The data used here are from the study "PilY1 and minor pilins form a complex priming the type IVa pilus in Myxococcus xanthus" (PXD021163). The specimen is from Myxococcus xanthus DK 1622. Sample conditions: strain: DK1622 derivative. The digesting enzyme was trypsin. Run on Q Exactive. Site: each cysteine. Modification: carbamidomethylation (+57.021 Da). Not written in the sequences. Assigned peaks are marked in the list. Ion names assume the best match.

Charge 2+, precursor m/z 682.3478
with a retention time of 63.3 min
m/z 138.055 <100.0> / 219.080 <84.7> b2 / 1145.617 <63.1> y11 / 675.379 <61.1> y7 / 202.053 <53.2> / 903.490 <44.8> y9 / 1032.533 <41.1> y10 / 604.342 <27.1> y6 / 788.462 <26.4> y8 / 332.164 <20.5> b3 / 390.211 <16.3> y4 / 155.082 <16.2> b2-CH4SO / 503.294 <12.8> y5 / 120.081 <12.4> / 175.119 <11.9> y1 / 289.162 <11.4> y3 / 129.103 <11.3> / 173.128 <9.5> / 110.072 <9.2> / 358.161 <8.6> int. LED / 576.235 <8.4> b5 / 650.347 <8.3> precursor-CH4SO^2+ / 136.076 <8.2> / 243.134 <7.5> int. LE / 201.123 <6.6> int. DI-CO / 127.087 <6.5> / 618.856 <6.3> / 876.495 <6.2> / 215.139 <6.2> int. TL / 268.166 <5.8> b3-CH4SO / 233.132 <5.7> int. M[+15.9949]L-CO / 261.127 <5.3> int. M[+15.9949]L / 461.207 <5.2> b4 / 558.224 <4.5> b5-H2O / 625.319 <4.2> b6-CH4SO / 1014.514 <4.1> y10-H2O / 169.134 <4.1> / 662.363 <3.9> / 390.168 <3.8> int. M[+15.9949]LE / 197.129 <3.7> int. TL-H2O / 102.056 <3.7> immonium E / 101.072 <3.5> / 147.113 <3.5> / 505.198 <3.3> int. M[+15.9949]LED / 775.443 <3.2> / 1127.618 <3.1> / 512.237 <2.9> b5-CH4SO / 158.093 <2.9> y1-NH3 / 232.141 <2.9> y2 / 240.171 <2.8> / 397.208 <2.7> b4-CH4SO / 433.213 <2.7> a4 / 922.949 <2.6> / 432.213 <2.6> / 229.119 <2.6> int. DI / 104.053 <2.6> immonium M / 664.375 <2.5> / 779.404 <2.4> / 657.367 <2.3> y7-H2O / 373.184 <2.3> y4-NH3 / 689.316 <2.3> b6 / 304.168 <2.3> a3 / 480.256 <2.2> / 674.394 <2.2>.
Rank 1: AM[+15.9949]LEDIATLTGGR - very high
Modified residues: oxidation on M2
Molecular formula: C56H98N16O21S
Monoisotopic mass: 1362.6813 Da
Precursor mass error: -0.2 ppm
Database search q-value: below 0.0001
Precursor neutral mass: 1362.681 Da
Stretches of unproven order: A1-M2